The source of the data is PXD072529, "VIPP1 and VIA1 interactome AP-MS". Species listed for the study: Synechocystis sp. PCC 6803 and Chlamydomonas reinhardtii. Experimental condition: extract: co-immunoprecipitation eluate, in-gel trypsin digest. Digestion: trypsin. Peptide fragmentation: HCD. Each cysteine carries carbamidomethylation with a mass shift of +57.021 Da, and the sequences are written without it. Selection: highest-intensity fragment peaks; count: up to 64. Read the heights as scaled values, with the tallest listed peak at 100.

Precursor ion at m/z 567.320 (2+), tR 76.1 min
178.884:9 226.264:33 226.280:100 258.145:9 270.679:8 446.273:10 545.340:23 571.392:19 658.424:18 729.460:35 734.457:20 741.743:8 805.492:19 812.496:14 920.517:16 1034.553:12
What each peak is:
y5	571.392
y6	734.457
y7	805.492
y8	920.517
y9	1034.553
Candidate: VNDAYAVLLR - confident
Formula: C51H84N14O15; Calculated mass: 1132.6241 Da; Matched intensity: 24%; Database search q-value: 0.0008; Source protein: Nuclear/nucleolar GTPase 2 (CHLRE_07g340050v5, A0A2K3DKG5); Position in protein: 107-116; Residues the ladder does not order: A6-R10